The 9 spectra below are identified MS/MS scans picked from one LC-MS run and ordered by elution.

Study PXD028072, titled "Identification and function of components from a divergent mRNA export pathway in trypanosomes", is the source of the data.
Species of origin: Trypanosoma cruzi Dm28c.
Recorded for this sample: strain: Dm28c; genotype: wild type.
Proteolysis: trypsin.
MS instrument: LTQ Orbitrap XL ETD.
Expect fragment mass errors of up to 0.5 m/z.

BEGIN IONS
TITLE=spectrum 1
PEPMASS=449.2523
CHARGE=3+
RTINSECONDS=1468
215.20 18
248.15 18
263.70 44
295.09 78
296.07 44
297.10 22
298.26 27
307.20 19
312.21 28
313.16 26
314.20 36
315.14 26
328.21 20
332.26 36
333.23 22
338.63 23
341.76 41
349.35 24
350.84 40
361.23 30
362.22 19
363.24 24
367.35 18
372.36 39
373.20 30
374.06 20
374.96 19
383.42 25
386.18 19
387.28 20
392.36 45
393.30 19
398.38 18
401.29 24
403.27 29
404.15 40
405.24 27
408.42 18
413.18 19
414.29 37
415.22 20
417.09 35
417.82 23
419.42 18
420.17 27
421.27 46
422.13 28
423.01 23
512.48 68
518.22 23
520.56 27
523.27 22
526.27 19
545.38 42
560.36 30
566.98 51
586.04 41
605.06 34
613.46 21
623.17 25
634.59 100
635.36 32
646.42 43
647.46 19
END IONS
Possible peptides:
1. TGRPNSSTLALTK (prob. 99%)
PTMs: none
Calculated mass: 1344.7361 Da
Matched intensity: 19%
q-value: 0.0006
Annotated peaks: 248.15: y2, 361.23: y3, 545.38: y5, 646.42: y6, 367.35: y7^2, 623.17: y12^2, 526.27: b5, 263.70: b5^2, 613.46: b6, 307.20: b6^2, 350.84: b7^2, 401.29: b8^2, 647.46: y6 iso1

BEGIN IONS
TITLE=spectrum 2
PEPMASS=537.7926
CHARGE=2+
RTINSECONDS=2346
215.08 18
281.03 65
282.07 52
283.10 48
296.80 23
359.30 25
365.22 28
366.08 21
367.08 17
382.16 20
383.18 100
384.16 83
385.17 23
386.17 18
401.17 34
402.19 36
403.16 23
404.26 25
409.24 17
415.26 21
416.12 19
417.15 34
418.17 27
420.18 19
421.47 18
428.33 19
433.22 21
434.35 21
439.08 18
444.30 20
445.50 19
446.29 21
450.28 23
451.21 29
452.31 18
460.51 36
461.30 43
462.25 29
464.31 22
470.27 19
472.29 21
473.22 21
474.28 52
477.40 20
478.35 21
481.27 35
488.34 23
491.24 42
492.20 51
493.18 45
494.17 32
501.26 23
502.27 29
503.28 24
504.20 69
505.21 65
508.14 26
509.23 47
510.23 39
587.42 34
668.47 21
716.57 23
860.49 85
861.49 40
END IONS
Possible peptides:
1. LTGSEIDALR (prob. 90%)
PTMs: none
Calculated mass: 1073.5717 Da
Matched intensity: 19%
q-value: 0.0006
Annotated peaks: 474.28: y4, 587.42: y5, 402.19: y7^2, 860.49: y8, 481.27: y9^2, 215.08: b2, 488.34: b5, 470.27: b5-H2O, 359.30: y3 or b4, 716.57: y6 or b7, 861.49: y8 iso1

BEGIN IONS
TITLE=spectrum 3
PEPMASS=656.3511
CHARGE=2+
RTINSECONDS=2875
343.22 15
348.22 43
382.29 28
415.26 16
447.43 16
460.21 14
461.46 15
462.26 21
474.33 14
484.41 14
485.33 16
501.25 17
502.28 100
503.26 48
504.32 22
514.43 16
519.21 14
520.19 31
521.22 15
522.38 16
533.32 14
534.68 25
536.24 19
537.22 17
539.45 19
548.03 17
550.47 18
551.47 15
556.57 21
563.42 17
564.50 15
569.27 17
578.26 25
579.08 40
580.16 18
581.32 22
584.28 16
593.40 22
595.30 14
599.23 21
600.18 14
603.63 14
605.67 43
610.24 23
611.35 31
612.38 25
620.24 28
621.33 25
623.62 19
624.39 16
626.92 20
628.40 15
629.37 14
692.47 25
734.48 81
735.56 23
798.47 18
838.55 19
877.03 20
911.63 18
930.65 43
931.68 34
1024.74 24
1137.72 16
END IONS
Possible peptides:
1. [Gln->pyro-Glu]-QNRPVPYWIR (prob. 98%)
PTMs: cyclisation to pyroglutamate on the N-terminus
Calculated mass: 1310.6884 Da
Matched intensity: 16%
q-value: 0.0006
Annotated peaks: 474.33: y3, 734.48: y5, 930.65: y7, 382.29: b3, 838.55: b7, 1137.72: b9, 462.26: b4-NH3, 735.56: y5 iso1

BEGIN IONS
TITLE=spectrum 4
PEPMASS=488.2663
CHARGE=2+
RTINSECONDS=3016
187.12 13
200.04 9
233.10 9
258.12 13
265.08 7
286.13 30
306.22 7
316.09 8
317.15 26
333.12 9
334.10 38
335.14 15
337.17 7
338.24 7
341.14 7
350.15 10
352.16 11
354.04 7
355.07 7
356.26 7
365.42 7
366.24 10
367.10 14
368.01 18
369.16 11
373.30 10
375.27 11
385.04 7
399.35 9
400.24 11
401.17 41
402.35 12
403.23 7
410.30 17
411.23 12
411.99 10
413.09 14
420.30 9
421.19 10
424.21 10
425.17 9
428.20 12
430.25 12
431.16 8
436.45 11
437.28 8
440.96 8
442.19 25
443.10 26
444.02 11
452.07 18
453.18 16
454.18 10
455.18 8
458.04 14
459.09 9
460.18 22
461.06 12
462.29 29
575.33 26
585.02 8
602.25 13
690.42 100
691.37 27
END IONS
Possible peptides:
1. VWDISSLR (prob. 95%)
PTMs: none
Calculated mass: 974.5185 Da
Matched intensity: 31%
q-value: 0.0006
Annotated peaks: 375.27: y3, 462.29: y4, 575.33: y5, 690.42: y6, 286.13: b2, 401.17: b3, 258.12: a2, 402.35: b3 iso1, 691.37: y6 iso1

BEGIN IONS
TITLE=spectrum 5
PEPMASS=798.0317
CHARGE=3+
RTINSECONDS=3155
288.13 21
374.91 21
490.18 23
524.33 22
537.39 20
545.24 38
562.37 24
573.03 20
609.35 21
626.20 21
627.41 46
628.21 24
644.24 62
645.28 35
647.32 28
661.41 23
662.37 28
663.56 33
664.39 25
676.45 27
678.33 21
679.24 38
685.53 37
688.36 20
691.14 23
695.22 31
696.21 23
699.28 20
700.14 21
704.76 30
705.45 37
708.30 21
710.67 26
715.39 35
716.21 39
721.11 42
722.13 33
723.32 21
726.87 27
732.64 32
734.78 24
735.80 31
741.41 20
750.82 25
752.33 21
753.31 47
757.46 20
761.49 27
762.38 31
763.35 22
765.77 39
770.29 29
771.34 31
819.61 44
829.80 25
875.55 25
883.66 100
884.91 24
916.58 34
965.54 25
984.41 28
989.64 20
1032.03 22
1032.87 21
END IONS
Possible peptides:
1. LDTPTVEDIGSC[Carbamidomethyl]DNVDVSDVGGK (prob. 90%)
PTMs: carbamidomethylation on C12
Calculated mass: 2391.0748 Da
Matched intensity: 22%
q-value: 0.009
Annotated peaks: 562.37: y6, 661.41: y7, 875.55: y9, 989.64: y10, 676.45: y13^2, 704.76: y14^2, 761.49: y15^2, 883.66: y17^2, 1032.03: y20^2, 627.41: b6, 984.41: b9, 609.35: b6-H2O, 628.21: b6 iso1

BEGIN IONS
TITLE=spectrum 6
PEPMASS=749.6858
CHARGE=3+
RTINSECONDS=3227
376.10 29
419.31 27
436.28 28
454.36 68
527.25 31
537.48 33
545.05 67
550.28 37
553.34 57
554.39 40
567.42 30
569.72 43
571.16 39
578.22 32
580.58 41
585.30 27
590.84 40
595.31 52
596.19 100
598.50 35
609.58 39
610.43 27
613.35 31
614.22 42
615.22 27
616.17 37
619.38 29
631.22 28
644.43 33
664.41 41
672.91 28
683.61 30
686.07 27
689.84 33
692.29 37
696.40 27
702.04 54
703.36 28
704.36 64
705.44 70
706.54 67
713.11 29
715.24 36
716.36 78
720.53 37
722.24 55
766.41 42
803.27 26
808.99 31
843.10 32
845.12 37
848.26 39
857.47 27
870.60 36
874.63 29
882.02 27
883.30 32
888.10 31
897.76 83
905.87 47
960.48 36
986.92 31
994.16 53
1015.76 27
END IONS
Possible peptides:
1. SDAYIGDHDLEADEYVPLPK (prob. 90%)
PTMs: none
Calculated mass: 2246.0379 Da
Matched intensity: 21%
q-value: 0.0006
Annotated peaks: 454.36: y4, 553.34: y5, 716.36: y6, 960.48: y8, 905.87: y16^2, 550.28: b5, 722.24: b7, 644.43: b12^2, 702.04: b13^2, 766.41: b14^2, 436.28: y4-H2O

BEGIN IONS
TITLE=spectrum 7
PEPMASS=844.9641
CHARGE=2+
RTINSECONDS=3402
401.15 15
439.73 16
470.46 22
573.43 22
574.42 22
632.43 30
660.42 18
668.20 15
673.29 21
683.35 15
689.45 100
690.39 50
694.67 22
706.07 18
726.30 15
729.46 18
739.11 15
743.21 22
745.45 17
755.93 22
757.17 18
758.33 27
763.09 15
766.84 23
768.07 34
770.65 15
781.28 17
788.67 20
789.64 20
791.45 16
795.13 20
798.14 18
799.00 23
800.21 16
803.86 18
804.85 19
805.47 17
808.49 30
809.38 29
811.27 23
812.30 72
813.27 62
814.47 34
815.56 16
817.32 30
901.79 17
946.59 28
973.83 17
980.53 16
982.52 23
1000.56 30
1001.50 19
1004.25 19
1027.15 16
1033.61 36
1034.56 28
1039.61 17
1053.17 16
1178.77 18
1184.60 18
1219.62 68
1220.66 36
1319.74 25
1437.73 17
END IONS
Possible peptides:
1. TGLVVWSTGVGPSSLTK (prob. 90%)
PTMs: none
Calculated mass: 1687.9145 Da
Matched intensity: 31%
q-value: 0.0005
Annotated peaks: 632.43: y6, 689.45: y7, 946.59: y10, 1033.61: y11, 1219.62: y12, 470.46: b5, 1000.56: b10, 982.52: b10-H2O, 1039.61: b11-H2O, 690.39: y7 iso1, 1001.50: b10 iso1, 1034.56: y11 iso1, 1220.66: y12 iso1

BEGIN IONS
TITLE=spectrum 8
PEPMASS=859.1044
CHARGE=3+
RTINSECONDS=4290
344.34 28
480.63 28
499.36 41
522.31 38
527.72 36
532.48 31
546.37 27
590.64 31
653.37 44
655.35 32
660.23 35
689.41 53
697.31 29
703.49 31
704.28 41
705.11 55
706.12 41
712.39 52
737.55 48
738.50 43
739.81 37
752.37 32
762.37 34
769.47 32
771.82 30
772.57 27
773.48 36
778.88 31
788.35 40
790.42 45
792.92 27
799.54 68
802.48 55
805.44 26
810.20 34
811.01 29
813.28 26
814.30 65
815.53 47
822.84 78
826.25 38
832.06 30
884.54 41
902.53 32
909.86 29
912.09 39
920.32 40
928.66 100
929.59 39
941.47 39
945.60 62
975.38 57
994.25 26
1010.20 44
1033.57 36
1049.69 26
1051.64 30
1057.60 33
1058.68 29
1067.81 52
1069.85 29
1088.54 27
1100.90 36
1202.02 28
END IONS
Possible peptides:
1. GVSGVINALNATQDAGEQLFQSVEK (prob. 90%)
PTMs: none
Calculated mass: 2574.2926 Da
Matched intensity: 17%
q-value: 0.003
Annotated peaks: 737.55: y6, 739.81: y13^2, 790.42: y14^2, 826.25: y15^2, 975.38: y18^2, 1088.54: y20^2, 799.54: b17^2, 920.32: b19^2, 1057.60: b21^2, 697.31: b15-H2O^2

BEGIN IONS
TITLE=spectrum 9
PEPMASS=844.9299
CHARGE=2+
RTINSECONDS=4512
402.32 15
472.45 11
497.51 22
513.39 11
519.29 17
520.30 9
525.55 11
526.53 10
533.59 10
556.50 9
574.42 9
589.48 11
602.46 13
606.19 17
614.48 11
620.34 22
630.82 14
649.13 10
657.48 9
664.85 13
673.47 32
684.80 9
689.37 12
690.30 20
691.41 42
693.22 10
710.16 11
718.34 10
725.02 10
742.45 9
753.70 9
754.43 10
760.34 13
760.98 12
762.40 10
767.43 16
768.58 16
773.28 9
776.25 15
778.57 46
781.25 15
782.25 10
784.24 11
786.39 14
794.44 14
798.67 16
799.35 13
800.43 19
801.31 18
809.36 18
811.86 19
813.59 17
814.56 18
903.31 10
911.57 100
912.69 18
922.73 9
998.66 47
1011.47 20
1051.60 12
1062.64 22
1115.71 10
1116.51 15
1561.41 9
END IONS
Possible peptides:
1. [Gln->pyro-Glu]-QLFFTASPPSPLESGK (prob. 90%)
PTMs: cyclisation to pyroglutamate on the N-terminus
Calculated mass: 1687.8457 Da
Matched intensity: 36%
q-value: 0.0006
Annotated peaks: 814.56: y8, 911.57: y9, 998.66: y10, 519.29: b4, 620.34: b5, 691.41: b6, 778.57: b7, 402.32: y4-H2O, 1051.60: y11-H2O, 602.46: b5-H2O, 673.47: b6-H2O, 912.69: y9 iso1